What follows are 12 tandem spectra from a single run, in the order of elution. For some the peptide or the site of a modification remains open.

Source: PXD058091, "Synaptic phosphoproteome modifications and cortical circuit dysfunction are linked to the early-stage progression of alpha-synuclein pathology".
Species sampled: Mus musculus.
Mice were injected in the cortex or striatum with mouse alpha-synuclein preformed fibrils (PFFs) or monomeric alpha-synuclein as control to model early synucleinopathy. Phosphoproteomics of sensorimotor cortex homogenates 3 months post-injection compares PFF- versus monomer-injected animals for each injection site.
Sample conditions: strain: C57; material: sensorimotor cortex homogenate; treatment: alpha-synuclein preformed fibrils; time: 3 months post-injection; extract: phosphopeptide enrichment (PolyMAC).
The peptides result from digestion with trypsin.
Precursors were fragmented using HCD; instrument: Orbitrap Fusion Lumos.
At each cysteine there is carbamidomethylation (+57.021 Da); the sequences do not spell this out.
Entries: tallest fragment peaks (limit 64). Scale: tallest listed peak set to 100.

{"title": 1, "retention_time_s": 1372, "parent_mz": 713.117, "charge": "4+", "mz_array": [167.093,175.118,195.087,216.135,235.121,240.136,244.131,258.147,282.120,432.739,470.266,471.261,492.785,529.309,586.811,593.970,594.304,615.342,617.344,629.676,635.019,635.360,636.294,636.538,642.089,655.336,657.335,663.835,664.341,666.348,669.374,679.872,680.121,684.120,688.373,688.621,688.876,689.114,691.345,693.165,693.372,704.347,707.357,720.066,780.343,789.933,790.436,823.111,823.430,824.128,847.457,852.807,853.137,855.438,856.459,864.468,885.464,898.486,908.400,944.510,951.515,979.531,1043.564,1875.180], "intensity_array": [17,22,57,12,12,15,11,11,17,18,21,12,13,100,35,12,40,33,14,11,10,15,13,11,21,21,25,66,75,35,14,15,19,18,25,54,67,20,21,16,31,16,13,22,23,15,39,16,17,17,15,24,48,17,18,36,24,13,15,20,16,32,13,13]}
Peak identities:
* 167.093 = a2
* 175.118 = y1
* 195.087 = b2
* 240.136 = internal PAA
* 258.147 = internal GTV
* 282.120 = b3
* 432.739 = y8^2
* 529.309 = y5
* 586.811 = y12-H3PO4^2
* 594.304 = b6
* 655.336 = y13-H3PO4^2
* 688.373 = precursor-H3PO4^4
* 688.621 = precursor-H3PO4^4 isotope
* 688.876 = precursor-H3PO4^4 2nd isotope
* 789.933 = b15^2
* 790.436 = b15^2 isotope
* 856.459 = y24^3
* 864.468 = y8
* 885.464 = y25^3
* 979.531 = y19-H3PO4^2
* 1043.564 = y20-H3PO4^2
Candidate sequences:
#1 GHSAQIAKPIRPGQHPAAS[Phospho]PTHPGTVR at M+1 [very likely]
Modified residues: phosphorylation on S19
Species: Mus musculus
Order taken from the database: G1-H2, A4-I6, A7-H15, P16-S19, P20-H22, P23-V26

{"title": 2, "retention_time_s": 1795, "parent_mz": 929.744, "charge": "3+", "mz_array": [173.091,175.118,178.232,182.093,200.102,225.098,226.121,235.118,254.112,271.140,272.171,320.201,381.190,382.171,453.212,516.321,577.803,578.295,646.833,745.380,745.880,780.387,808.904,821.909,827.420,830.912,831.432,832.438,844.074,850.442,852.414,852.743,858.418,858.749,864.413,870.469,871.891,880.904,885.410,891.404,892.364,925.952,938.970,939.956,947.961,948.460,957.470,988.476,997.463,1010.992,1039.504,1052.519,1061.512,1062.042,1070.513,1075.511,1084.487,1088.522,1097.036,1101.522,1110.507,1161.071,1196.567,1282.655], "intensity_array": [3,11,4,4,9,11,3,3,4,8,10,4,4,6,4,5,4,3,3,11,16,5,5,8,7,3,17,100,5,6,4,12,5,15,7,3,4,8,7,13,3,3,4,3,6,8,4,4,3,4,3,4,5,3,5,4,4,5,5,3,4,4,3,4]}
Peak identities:
* 175.118 = y1
* 182.093 = b2-H2O
* 200.102 = b2
* 254.112 = b3-NH3
* 271.140 = b3
* 381.190 = b4-H2O
* 382.171 = b4-NH3
* 453.212 = b5-NH3
* 577.803 = y11^2
* 745.380 = y14^2
* 745.880 = y14^2 isotope
* 827.420 = y7
* 892.364 = b9
Candidate sequences:
#1 QAAQATGS[Phospho]PHTS[Phospho]PTHGGGRPMPMPVR at M+1 [toss-up]
#2 QAAQAT[Phospho]GSPHTS[Phospho]PTHGGGRPMPMPVR at M+1 [long shot]
#3 QAAQAT[Phospho]GS[Phospho]PHTSPTHGGGRPMPMPVR at M+1 [long shot]
#4 QAAQATGS[Phospho]PHT[Phospho]SPTHGGGRPMPMPVR at M+1 [long shot]

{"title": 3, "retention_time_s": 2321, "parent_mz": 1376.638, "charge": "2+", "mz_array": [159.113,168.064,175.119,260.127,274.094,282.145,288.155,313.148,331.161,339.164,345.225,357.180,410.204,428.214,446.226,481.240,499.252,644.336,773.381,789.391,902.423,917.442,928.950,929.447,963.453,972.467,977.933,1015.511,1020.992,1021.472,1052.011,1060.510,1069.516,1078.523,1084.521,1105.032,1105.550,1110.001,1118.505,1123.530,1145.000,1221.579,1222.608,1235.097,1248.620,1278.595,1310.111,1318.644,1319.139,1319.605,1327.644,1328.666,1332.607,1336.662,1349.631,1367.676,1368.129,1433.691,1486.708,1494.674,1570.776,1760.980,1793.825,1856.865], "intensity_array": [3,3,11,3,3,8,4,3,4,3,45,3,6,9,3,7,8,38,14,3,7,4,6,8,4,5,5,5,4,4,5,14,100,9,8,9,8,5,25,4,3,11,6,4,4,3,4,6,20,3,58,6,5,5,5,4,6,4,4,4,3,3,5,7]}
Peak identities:
* 159.113 = a2
* 175.119 = y1
* 260.127 = internal TSA
* 282.145 = internal PPS
* 288.155 = b3
* 331.161 = internal TSAA
* 345.225 = y3
* 357.180 = b4-H2O
* 428.214 = b5-H2O
* 446.226 = b5
* 499.252 = b6-H2O
* 644.336 = y6
* 773.381 = y7
* 902.423 = y8
* 928.950 = y17-H3PO4^2
* 929.447 = y17-H3PO4^2 isotope
* 972.467 = y18-H3PO4^2
* 977.933 = y17^2
* 1015.511 = y9
* 1020.992 = y19-H3PO4^2
* 1021.472 = y18^2
* 1069.516 = y20-H3PO4^2
* 1084.521 = y10-H3PO4
* 1105.032 = y21-H3PO4^2
* 1110.001 = y20-NH3^2
* 1118.505 = y20^2
* 1145.000 = y21-H2O^2
* 1221.579 = y11-H3PO4
* 1327.644 = precursor-H3PO4^2
* 1349.631 = y12-H3PO4
* 1368.129 = precursor-NH3^2
* 1433.691 = b15
* 1486.708 = y13-H3PO4
* 1570.776 = b16
* 1856.865 = y17-H3PO4
Candidate sequences:
#1 SVTSAAPPSPATTHQHS[Phospho]LEEPSN[Deamidated]GIR [likely]

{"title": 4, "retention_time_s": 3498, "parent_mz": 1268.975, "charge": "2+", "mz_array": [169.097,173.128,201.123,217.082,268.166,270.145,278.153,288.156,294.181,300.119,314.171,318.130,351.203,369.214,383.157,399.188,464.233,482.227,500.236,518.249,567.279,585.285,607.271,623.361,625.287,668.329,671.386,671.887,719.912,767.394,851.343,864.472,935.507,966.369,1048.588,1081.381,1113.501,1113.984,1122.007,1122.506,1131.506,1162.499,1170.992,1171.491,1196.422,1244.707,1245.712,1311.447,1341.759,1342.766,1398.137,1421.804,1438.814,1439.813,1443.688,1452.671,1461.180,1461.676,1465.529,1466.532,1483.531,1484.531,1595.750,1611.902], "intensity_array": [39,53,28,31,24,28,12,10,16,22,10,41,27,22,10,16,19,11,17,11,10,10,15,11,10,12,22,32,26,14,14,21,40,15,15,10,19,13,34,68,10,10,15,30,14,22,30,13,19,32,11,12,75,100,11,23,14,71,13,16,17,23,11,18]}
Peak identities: no assignments
Candidate sequences: no confident match

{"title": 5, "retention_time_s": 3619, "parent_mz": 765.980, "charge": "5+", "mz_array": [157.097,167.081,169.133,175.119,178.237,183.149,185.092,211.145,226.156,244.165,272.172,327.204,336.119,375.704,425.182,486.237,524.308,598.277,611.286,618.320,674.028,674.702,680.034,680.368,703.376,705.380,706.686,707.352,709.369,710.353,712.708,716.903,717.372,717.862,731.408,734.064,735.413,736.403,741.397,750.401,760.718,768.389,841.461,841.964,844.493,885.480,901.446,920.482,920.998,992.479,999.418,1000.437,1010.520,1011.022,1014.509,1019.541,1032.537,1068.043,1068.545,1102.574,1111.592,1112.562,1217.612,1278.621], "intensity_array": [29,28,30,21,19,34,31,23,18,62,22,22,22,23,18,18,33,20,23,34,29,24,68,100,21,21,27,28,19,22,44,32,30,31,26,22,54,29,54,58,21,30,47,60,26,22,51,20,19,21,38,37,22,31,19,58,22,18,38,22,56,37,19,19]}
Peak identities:
* 175.119 = y1
* 272.172 = y2
* 524.308 = y10^2
* 706.686 = y20^3
* 735.413 = y14^2
* 841.461 = y16^2
* 841.964 = y16^2 isotope
* 920.482 = y18^2
* 1032.537 = b10-H3PO4
* 1102.574 = y22-H3PO4^2
Candidate sequences:
#1 IAKT[Phospho]PSPPEEPSPLPSPT[Phospho]ASPN[Deamidated]HTLAPASPAPVRPR [long shot]

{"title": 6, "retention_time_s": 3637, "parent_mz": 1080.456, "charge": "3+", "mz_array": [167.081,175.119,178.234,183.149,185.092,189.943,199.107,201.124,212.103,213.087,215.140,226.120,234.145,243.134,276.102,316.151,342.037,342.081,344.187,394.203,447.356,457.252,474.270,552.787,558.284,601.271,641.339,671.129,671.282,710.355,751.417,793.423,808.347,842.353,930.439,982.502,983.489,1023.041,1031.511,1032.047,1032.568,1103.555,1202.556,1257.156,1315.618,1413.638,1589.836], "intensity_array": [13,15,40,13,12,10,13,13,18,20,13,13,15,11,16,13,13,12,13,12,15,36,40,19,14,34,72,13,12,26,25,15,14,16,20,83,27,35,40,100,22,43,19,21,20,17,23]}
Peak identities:
* 175.119 = y1
* 212.103 = internal PGG
* 215.140 = a2
* 243.134 = b2
* 316.151 = internal TVD
* 344.187 = b3
* 457.252 = y4
* 558.284 = b5
* 601.271 = y11-H3PO4^2
* 641.339 = y6
* 710.355 = y7-H3PO4
* 808.347 = y7
* 1413.638 = y13-H3PO4
Candidate sequences:
#1 LETVDPGGGGSWGADQEAPDPNS[Phospho]LS[Phospho]PSPQGR at M+1 [very likely]
Modified residues: phosphorylation on S23 and phosphorylation on S25
Species: Mus musculus
Order taken from the database: L1-E2, V4-D5, P6-L24, P26-S27, P28-G30

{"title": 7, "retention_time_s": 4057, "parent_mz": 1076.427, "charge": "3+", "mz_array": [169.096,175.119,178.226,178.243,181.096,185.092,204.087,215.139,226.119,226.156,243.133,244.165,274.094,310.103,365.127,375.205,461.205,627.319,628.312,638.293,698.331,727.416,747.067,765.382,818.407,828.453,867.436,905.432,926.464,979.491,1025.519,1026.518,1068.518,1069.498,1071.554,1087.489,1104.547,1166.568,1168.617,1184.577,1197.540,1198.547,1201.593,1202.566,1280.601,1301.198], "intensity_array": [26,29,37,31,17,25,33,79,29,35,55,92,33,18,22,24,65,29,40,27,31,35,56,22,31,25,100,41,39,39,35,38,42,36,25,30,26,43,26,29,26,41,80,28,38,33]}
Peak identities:
* 215.139 = a2
* 226.156 = y2-H2O
* 243.133 = b2
* 244.165 = y2
* 375.205 = y3
* 818.407 = y7
* 905.432 = y8
* 926.464 = b8-H3PO4
* 1025.519 = b9-H3PO4
* 1026.518 = b9-H3PO4 isotope
* 1197.540 = y10
Candidate sequences:
#1 LEET[Phospho]EVRSVAS[Phospho]NQS[Phospho]EMEYSSLQDMPK [toss-up]
#2 LEETEVRS[Phospho]VAS[Phospho]NQS[Phospho]EMEYSSLQDMPK [toss-up]
Species: Mus musculus

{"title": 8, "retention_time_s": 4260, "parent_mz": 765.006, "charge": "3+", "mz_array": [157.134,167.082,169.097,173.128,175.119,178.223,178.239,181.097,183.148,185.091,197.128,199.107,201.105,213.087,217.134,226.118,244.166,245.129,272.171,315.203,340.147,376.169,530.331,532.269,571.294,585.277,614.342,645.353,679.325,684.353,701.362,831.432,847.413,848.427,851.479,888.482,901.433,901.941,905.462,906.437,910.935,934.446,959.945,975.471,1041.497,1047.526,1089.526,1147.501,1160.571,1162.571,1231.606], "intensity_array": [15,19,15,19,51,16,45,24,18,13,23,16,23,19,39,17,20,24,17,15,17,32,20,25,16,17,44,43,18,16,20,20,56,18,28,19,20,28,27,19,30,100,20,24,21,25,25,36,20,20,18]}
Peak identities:
* 175.119 = y1
* 530.331 = y4
* 614.342 = b5-H3PO4
* 645.353 = y5
* 701.362 = b6-H3PO4
* 847.413 = y7
* 934.446 = y8
* 1047.526 = y9
* 1147.501 = b10-H3PO4
* 1162.571 = y10
Candidate sequences:
#1 RQLS[Phospho]FSEDSDLSSDDILER at M+1 [likely]
#2 RQLSFSEDS[Phospho]DLSSDDILER at M+1 [long shot]
#3 RQLSFS[Phospho]EDSDLSSDDILER at M+1 [long shot]
Species: Mus musculus

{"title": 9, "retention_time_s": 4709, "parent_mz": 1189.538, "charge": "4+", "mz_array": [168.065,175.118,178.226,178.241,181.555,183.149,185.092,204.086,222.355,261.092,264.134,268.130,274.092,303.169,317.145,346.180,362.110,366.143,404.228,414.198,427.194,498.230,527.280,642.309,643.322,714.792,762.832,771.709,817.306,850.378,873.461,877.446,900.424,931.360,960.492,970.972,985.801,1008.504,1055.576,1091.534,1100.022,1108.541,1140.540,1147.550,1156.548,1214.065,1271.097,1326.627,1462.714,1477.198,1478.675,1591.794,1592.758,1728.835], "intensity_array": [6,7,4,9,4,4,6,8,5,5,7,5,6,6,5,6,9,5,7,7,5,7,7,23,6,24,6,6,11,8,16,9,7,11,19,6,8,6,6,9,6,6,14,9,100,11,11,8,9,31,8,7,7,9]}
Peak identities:
* 175.118 = y1
* 185.092 = internal PS
* 261.092 = b2
* 317.145 = internal STQ
* 362.110 = internal PPS[Phospho]
* 404.228 = y3
* 414.198 = internal PSTQ
* 427.194 = internal PSQN
* 498.230 = internal PSQNA
* 527.280 = internal PSTQL
* 642.309 = internal PSTQLD
* 850.378 = b8-H3PO4
* 873.461 = y7
* 900.424 = y16^2
* 960.492 = y8
* 1147.550 = y22-H2O^2
* 1156.548 = y22^2
* 1214.065 = y23^2
* 1462.714 = y13
* 1477.198 = y28^2
* 1728.835 = y15
Candidate sequences:
#1 MEPPS[Phospho]PTQEGGPSQNALPSTQLDPGGGLMAHEGGMKESPSWVTQR at M+1 [very likely]
Modified residues: phosphorylation on S5
Order taken from the database: M1-E2, P3-L17, P18-L22, P24-M29, H31-E32, G33-E37, P39-V42, T43-Q44

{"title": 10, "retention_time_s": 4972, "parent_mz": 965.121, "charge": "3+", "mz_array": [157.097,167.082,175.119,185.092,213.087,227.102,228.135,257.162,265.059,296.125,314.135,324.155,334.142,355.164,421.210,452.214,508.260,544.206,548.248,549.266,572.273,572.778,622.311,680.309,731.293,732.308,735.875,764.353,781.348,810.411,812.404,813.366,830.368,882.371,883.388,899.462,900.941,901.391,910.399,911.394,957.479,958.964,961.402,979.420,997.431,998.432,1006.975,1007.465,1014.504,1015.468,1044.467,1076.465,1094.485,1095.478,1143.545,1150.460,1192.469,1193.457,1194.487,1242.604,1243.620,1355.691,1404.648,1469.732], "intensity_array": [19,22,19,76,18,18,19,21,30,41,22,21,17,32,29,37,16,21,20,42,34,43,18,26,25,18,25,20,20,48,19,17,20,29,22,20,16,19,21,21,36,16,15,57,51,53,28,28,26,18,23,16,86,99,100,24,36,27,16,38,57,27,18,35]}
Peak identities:
* 157.097 = b2
* 324.155 = y3-H2O
* 572.273 = b13^2
* 572.778 = b13^2 isotope
* 810.411 = b10
* 957.479 = b11
* 1014.504 = b12
* 1143.545 = b13
* 1242.604 = b14
* 1355.691 = b15
* 1469.732 = b16
Candidate sequences:
#1 VGGAKPAGGDFGEVLNSTANATSTM[Oxidation]TTEPP [very likely]
Modified residues: oxidation on M25
Species: Mus musculus
Order taken from the database: V1-G2, G3-D10, S17-P30

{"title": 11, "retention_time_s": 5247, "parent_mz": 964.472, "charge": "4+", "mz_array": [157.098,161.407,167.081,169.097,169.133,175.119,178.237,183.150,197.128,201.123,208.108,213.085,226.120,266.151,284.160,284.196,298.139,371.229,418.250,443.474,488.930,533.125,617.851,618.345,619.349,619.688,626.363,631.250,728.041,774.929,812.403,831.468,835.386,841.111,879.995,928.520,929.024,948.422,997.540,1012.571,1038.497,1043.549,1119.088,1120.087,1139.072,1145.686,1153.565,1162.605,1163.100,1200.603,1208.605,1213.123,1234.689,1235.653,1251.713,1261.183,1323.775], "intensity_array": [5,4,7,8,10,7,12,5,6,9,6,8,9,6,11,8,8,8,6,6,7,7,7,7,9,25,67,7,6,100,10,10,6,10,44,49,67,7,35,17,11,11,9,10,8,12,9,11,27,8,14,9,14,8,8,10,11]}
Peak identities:
* 169.097 = internal PA
* 169.133 = internal PV-CO
* 175.119 = y1
* 197.128 = internal PV
* 201.123 = internal LS
* 266.151 = internal PVS-H2O
* 284.160 = internal PVS
* 284.196 = b3
* 298.139 = internal PAE
* 371.229 = b4
* 617.851 = y12-NH3^2
* 619.349 = y18^3
* 619.688 = y18^3 isotope
* 626.363 = y12^2
* 774.929 = y15^2
* 831.468 = y16^2
* 879.995 = y17^2
* 928.520 = y18^2
* 929.024 = y18^2 isotope
* 1208.605 = y24-NH3^2
* 1234.689 = y12-NH3
* 1251.713 = y12
Candidate sequences:
#1 GLLSQNGSFGPS[Phospho]PVSGGECSPPLPAEPPGRPLSATLSR at M+1 [long shot]
#2 GLLSQNGSFGPSPVSGGECS[Phospho]PPLPAEPPGRPLSATLSR at M+1 [long shot]
#3 GLLSQNGS[Phospho]FGPSPVSGGECSPPLPAEPPGRPLSATLSR at M+1 [long shot]
#4 GLLSQNGSFGPSPVS[Phospho]GGECSPPLPAEPPGRPLSATLSR at M+1 [long shot]

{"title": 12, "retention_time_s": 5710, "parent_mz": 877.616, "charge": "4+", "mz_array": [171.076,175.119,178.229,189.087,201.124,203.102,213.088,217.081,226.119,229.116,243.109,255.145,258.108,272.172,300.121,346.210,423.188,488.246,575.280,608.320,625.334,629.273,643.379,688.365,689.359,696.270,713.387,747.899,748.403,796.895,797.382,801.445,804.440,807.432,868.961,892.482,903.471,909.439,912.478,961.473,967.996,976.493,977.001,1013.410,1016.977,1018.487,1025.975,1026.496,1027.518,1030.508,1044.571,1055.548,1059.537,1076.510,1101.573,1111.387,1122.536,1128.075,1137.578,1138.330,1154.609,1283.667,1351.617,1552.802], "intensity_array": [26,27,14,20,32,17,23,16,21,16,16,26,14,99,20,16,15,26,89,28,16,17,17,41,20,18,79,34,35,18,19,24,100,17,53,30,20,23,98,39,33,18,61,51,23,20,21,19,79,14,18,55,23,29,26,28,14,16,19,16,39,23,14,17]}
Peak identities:
* 171.076 = b2-H2O
* 175.119 = y1
* 189.087 = b2
* 201.124 = internal LS
* 217.081 = internal ES
* 255.145 = y2-NH3
* 272.172 = y2
* 300.121 = b3-H2O
* 488.246 = y4
* 575.280 = y5
* 608.320 = y10^2
* 625.334 = internal PIREE
* 629.273 = b6-H3PO4
* 688.365 = y6
* 713.387 = y12^2
* 747.899 = y13-H3PO4^2
* 748.403 = y13-H3PO4^2 isotope
* 796.895 = y13^2
* 801.445 = y7
* 804.440 = y14-H3PO4^2
* 868.961 = y15-H3PO4^2
* 909.439 = y15-NH3^2
* 912.478 = y8-H2O
* 961.473 = y16^2
* 977.001 = y17-H3PO4^2
* 1016.977 = y17-H2O^2
* 1025.975 = y17^2
* 1027.518 = y18-H3PO4^2
* 1059.537 = y9
* 1076.510 = y18^2
* 1111.387 = b10-H3PO4
* 1138.330 = b9
Candidate sequences:
#1 STEES[Phospho]LS[Phospho]EDAFTESELS[Phospho]PIREELLSSEPR [toss-up]
#2 S[Phospho]TEESLS[Phospho]EDAFTESELS[Phospho]PIREELLSSEPR [long shot]
#3 ST[Phospho]EESLS[Phospho]EDAFTESELS[Phospho]PIREELLSSEPR [long shot]
#4 S[Phospho]TEES[Phospho]LSEDAFTESELS[Phospho]PIREELLSSEPR [long shot]
Species: Mus musculus